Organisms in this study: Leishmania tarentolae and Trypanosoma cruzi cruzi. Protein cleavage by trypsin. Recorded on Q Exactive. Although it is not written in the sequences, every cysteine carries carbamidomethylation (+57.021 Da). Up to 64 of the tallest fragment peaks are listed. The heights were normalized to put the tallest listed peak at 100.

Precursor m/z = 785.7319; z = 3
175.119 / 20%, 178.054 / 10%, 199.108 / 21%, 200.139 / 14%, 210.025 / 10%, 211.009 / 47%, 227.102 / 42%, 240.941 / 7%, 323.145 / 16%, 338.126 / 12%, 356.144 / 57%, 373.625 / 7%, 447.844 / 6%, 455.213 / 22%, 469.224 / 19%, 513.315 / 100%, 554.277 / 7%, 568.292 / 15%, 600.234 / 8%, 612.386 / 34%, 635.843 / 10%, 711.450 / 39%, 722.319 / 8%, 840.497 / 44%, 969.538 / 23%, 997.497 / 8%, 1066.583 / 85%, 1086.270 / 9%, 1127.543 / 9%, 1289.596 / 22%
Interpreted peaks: 175.119 (y1 +R); 513.315 (y4 +PQL); 612.386 (y5 +V); 711.450 (y6 +V); 840.497 (y7 +E); 969.538 (y8 +E); 1066.583 (y9 +P); 356.144 (b3 +MSH); 469.224 (b4 +L); 568.292 (b5 +V); 997.497 (b8 +KWD); 1289.596 (b10 +YE); 338.126 (b3-H2O); 199.108 (int. EP-CO); 227.102 (int. EP); 455.213 (int. PEEV)
Best match: MSHLVKWDYEPEEVVPQLR, probability 99%
Mods: none
Chemical formula: C107H163N27O31S
Calculated monoisotopic mass: 2354.1729 Da
Error: +0.4 ppm
Bond coverage: 11 of 18